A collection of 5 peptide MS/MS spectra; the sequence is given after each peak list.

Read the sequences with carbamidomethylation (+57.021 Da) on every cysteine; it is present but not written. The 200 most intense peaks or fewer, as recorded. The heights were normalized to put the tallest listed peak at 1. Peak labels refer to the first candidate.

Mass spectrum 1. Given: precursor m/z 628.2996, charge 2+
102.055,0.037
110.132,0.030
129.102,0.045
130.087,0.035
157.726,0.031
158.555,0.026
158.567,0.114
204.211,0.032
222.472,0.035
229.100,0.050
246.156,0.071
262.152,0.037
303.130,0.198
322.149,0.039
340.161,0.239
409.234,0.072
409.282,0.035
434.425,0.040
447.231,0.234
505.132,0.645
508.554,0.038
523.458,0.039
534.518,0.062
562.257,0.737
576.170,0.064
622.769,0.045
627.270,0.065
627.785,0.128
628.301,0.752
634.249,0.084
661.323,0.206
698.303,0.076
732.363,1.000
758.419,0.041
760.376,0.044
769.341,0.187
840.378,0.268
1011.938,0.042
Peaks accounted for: 340.161 [y3+], 698.303 [y7+], 769.341 [y8+], 840.378 [y9+], 303.130 [b3+], 322.149 [y3-H2O+], 102.055 [immonium E]
Candidate sequences:
* STNIAAAASEPHS [fairly high]
Molecular formula: C51H82N16O21
Cleavages seen: 5 of 12
Organism: Homo sapiens
Measured neutral mass: 1254.585 Da
Order not fixed by the main ion series: S1-N3, A7-E10, P11-S13

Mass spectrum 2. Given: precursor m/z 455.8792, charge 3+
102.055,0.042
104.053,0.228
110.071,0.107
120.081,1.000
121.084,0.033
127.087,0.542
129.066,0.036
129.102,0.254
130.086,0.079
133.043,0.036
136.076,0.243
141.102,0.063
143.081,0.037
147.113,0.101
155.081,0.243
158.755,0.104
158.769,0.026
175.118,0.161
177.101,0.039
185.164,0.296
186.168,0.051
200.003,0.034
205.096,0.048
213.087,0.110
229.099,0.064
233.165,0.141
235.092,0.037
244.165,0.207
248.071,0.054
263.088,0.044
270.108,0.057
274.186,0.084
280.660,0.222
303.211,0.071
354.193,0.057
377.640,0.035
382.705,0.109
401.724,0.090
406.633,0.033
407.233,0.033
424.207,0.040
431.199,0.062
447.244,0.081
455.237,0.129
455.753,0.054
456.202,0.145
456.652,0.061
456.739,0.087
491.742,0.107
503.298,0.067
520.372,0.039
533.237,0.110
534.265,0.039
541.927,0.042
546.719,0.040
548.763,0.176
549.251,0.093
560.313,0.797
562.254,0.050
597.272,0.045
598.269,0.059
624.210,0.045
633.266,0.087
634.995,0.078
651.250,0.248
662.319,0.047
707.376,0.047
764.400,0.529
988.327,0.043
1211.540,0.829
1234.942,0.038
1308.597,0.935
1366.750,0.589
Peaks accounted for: 147.113 [y1+], 303.211 [y2+], 503.298 [y4+], 560.313 [y5+], 280.660 [y5++], 707.376 [y6+], 354.193 [y6++], 764.400 [y7+], 382.705 [y7++], 491.742 [y9++], 548.763 [y10++], 1211.540 [y11+], 1308.597 [y12+], 155.081 [b2+], 270.108 [b3+], 129.102 [y1-H2O+], 130.086 [y1-NH3+], 597.272 [y11-H2O++], 127.087 [a2+], 129.066 [int. GA], 177.101 [int. GF-CO], 205.096 [int. GF], 213.087 [int. PD], 102.055 [immonium E], 104.053 [immonium M], 120.081 [immonium F], 121.084 [immonium F isotope]
Candidate sequences:
* GPDNSMGFGAERK [high]
Molecular formula: C56H88N18O20S
Cleavages seen: 10 of 12
Organism: Homo sapiens
Measured neutral mass: 1364.616 Da
Order not fixed by the main ion series: S5-M6, A10-E11

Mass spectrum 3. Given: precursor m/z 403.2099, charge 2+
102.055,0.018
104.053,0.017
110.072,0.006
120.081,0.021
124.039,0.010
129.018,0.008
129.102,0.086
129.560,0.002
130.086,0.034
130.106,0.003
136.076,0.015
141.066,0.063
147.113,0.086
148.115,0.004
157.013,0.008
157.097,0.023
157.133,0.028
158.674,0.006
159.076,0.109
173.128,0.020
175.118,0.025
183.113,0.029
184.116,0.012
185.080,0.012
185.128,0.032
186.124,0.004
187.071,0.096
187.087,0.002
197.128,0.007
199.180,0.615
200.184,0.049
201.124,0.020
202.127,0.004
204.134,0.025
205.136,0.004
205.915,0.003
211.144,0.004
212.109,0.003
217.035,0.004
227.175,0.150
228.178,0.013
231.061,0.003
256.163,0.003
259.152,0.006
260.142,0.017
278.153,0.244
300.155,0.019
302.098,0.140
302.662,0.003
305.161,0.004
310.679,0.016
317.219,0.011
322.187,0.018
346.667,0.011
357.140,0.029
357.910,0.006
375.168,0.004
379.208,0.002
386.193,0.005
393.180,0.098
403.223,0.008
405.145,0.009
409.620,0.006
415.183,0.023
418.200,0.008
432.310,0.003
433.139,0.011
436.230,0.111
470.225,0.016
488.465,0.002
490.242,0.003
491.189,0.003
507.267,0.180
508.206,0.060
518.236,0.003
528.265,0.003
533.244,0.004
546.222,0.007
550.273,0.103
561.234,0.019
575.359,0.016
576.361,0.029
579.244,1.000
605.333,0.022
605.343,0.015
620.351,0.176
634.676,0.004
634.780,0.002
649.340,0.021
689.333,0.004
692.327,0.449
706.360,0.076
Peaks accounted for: 147.113 [y1+], 278.153 [y2+], 393.180 [y3+], 508.206 [y4+], 579.244 [y5+], 692.327 [y6+], 346.667 [y6++], 227.175 [b2+], 528.265 [b5+], 129.102 [y1-H2O+], 130.086 [y1-NH3+], 260.142 [y2-H2O+], 375.168 [y3-H2O+], 561.234 [y5-H2O+], 199.180 [a2+], 157.133 [int. LA-CO], 159.076 [int. AD-CO], 185.128 [int. LA], 187.071 [int. AD], 231.061 [int. DD], 300.155 [int. LAD], 302.098 [int. ADD], 415.183 [int. LADD], 433.139 [int. ADDM], 104.053 [immonium M], 130.106 [y1-H2O+ isotope], 148.115 [y1+ isotope], 200.184 [a2+ isotope], 228.178 [b2+ isotope]
Candidate sequences:
* LLADDMK [high]
Molecular formula: C34H60N8O12S
Cleavages seen: 6 of 6
Organism: Homo sapiens
Measured neutral mass: 804.405 Da
Order not fixed by the main ion series: none

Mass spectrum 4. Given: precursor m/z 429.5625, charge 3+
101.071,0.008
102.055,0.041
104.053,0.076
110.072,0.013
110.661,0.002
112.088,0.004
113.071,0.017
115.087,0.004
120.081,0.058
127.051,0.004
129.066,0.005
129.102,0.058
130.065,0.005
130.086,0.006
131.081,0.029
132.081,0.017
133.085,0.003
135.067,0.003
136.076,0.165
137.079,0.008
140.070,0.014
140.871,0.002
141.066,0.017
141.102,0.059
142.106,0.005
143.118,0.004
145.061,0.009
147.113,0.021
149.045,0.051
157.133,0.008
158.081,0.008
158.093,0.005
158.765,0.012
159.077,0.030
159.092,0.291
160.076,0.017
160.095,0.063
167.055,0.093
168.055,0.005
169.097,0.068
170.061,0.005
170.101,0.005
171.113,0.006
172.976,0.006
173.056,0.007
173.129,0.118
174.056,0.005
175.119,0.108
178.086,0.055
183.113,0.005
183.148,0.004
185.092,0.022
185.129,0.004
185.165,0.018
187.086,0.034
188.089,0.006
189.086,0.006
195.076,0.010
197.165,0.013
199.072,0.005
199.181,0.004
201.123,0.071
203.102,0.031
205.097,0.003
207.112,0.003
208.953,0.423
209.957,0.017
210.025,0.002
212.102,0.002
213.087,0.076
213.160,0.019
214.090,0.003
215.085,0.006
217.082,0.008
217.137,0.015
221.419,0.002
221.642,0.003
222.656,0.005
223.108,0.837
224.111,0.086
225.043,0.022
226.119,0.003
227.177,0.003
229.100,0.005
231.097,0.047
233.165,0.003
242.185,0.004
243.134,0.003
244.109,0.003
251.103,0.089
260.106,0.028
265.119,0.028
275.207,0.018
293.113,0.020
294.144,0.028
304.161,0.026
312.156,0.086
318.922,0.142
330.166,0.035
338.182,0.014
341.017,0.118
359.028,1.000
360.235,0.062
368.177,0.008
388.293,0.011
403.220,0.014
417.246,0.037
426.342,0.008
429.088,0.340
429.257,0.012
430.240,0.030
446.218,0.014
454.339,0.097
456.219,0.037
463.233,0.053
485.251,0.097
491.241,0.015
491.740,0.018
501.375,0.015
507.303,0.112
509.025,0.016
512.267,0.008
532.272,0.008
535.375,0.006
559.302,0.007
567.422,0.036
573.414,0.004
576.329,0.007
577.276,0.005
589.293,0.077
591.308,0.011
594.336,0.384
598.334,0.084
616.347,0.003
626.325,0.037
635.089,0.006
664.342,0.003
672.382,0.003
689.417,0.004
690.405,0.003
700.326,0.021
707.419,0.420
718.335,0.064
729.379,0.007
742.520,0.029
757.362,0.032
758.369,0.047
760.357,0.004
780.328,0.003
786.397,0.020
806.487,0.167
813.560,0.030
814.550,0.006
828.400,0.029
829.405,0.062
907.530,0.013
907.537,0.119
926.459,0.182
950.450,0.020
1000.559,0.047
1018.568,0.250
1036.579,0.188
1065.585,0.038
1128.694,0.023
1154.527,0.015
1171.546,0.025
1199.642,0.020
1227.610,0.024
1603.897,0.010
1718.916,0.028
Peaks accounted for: 175.119 [y1+], 360.235 [y3+], 507.303 [y4+], 594.336 [y5+], 707.419 [y6+], 806.487 [y7+], 907.537 [y8+], 1036.579 [y9+], 1199.642 [y10+], 251.103 [b2+], 158.093 [y1-NH3+], 576.329 [y5-H2O+], 1018.568 [y9-H2O+], 223.108 [a2+], 312.156 [int. ETV-H2O], 330.166 [int. ETV], 102.055 [immonium E], 112.088 [immonium R-NH3], 120.081 [immonium F], 136.076 [immonium Y], 137.079 [immonium Y isotope], 224.111 [a2+ isotope]
Candidate sequences:
* SYETVLSFGKR [high]
Molecular formula: C58H91N15O18
Cleavages seen: 9 of 10
Organism: Homo sapiens
Measured neutral mass: 1285.666 Da
Order not fixed by the main ion series: G9-K10

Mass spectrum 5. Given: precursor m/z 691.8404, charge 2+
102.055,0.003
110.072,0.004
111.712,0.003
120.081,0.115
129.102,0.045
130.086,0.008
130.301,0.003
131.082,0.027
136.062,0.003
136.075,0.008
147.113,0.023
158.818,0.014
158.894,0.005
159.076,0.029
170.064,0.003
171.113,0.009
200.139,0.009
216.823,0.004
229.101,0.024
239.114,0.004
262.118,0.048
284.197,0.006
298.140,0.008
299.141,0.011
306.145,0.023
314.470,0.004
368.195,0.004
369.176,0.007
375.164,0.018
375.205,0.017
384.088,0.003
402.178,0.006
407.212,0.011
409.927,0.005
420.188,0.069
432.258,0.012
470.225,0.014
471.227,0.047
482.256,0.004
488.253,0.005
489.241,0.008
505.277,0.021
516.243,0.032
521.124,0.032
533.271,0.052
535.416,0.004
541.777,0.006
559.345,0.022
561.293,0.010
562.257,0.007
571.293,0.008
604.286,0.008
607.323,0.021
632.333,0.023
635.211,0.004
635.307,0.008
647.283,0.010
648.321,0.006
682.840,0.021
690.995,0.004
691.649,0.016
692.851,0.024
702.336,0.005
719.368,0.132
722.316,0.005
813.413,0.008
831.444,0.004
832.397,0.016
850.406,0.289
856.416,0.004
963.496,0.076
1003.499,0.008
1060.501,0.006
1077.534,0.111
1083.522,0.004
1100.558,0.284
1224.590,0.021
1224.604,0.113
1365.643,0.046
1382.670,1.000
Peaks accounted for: 147.113 [y1+], 432.258 [y3+], 561.293 [y4+], 632.333 [y5+], 719.368 [y6+], 850.406 [y7+], 963.496 [y8+], 1077.534 [y9+], 1224.604 [y10+], 648.321 [y11++], 159.076 [b2+], 306.145 [b3+], 420.188 [b4+], 533.271 [b5+], 129.102 [y1-H2O+], 130.086 [y1-NH3+], 702.336 [y6-NH3+], 832.397 [y7-H2O+], 1060.501 [y9-NH3+], 402.178 [b4-H2O+], 516.243 [b5-NH3+], 647.283 [b6-NH3+], 131.082 [a2+], 505.277 [a5+], 682.840 [precursor-H2O++], 1382.670 [precursor+], 262.118 [int. FN], 375.205 [int. FNI], 102.055 [immonium E], 120.081 [immonium F]
Candidate sequences:
* SAFNIMSAEREK [high]
Molecular formula: C58H95N17O20S
Cleavages seen: 10 of 11
Organism: Homo sapiens
Measured neutral mass: 1381.666 Da
Order not fixed by the main ion series: R10-E11

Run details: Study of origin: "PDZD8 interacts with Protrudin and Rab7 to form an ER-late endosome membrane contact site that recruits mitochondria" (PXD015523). This sample is of Homo sapiens origin. The study identifies interaction partners of the ER protein PDZD8 and of Protrudin (ZFYVE27) to characterise an ER–late endosome membrane contact site. Endogenous proteins were immunoprecipitated from crosslinked HCT116 cells with anti-PDZD8 or anti-Protrudin antibodies, or without antibody as control, in three biological replicates each, and analysed by label-free mass spectrometry. The enzyme used for digestion was trypsin. Acquired on Q Exactive Plus. Multiply charged fragments may be listed at their singly charged m/z, since the data were charge-deconvoluted.